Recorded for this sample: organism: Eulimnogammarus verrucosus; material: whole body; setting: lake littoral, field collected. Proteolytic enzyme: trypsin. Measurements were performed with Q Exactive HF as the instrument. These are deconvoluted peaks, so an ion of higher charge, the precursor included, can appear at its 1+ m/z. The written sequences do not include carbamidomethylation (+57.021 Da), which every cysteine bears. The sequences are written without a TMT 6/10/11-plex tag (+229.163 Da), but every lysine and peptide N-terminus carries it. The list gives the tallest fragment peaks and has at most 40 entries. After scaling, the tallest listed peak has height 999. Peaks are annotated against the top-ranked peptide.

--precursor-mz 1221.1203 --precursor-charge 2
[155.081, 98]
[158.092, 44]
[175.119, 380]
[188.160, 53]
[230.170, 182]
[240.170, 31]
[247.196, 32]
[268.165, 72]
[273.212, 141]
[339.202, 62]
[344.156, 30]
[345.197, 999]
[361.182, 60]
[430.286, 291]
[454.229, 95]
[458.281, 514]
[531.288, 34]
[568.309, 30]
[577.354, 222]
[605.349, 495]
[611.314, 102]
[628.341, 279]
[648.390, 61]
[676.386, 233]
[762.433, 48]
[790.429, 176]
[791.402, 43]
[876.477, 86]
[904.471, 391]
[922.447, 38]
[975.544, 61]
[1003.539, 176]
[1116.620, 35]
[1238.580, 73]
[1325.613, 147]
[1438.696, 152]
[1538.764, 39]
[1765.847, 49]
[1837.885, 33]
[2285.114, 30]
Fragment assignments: 175.119 = y1, 361.182 = y3, 531.288 = y5, 628.341 = y6, 791.402 = y7, 922.447 = y8, 1238.580 = y12, 1325.613 = y13, 1438.696 = y14, 1765.847 = y17, 345.197 = b1, 458.281 = b2, 605.349 = b3, 676.386 = b4, 790.429 = b5, 904.471 = b6, 1003.539 = b7, 1116.620 = b8, 158.092 = y1-NH3, 344.156 = y3-NH3, 611.314 = y6-NH3, 430.286 = a2, 577.354 = a3, 648.390 = a4, 762.433 = a5, 876.477 = a6, 975.544 = a7, 155.081 = internal PG, 268.165 = internal PGI, 339.202 = internal PGIA, 454.229 = internal PGIAD, 230.170 = cleaved tag
Peptide call: DLFANNVLSGGTTMYPGIADR, 99%
Modified residues: only the fixed ones | Calculated monoisotopic mass: 2440.2259 Da | Share of listed intensity explained: 94% | Bond coverage: 15 of 20